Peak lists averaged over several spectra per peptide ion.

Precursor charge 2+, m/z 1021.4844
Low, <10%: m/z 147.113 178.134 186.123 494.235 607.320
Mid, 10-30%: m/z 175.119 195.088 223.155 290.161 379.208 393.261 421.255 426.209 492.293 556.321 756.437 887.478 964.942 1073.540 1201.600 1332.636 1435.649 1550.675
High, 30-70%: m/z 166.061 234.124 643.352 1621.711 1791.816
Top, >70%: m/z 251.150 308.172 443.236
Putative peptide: IHGLADCMQGEMISLPGNR (confidence 99%)
Modified residues: none | Chemical formula: C84H140N26O27S3 | Monoisotopic mass: 2040.9543 Da | Intensity explained: 85% | Protein match: ATP synthase subunit alpha (atpA, P0ABB0) | Position in protein: 41-59 | Taxon: Escherichia coli | Order not shown by the fragments: G10-E11, P16-N18
Annotated peaks: 175.12 [y(1)], 195.09 [HG internal], 223.16 [a(2)], 251.15 [b(2)], 290.16 [b(3)-H2O], 308.17 [b(3)], 379.21 [HGLA internal], 393.26 [a(4)], 421.26 [b(4)], 426.21 [y(4)-NH3], 443.24 [y(4)], 492.29 [b(5)], 556.32 [y(5)], 607.32 [b(6)], 643.35 [y(6)], 756.44 [y(7)], 887.48 [y(8)], 964.94 [y(18)(2+)], 1073.54 [y(10)], 1201.60 [y(11)], 1332.64 [y(12)], 1435.65 [y(13)], 1550.68 [y(14)], 1621.71 [y(15)], 1791.82 [y(17)]

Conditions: Taxon: Escherichia coli. Fragment ions were generated by HCD.